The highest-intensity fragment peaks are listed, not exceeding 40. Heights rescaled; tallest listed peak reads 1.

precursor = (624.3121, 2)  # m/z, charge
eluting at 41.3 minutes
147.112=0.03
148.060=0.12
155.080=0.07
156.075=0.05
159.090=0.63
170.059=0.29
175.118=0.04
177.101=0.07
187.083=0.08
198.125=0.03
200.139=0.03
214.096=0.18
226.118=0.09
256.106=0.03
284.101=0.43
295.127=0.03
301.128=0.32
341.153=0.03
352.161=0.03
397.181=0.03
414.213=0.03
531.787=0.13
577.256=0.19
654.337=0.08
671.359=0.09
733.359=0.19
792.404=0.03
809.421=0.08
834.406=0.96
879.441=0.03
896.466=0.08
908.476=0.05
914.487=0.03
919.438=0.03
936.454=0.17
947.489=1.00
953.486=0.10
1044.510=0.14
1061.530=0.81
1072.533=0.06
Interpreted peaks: {"148.06": "y1 +E", "295.13": "y2 +F", "577.26": "y5 +PQG", "733.36": "y6 +R", "834.41": "y7 +T", "947.49": "y8 +I", "1061.53": "y9 +N", "301.13": "b2 +WN", "414.21": "b3 +I", "671.36": "b5 +TR", "896.47": "b7 +PQ", "953.49": "b8 +G", "1044.51": "y9-NH3", "284.10": "b2-NH3", "397.18": "b3-NH3", "654.34": "b5-NH3", "879.44": "b7-NH3", "936.45": "b8-NH3", "226.12": "int(PQ)", "159.09": "immonium W"}
Sequence: WNITRPQGFE, firm
Formula: C57H82N16O16; Mass error: +0.1 ppm; Bonds covered: 8 of 9; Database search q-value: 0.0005; Neutral mass: 1246.610 Da; Termini: one end was not made by the enzyme; Residues the ladder does not order: P6-Q7

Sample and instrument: Sample organism: Arabidopsis thaliana. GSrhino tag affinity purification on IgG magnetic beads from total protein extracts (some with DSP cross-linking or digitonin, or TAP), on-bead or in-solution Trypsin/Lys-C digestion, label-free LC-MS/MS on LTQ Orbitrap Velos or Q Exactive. The proteins underwent trypsin digestion.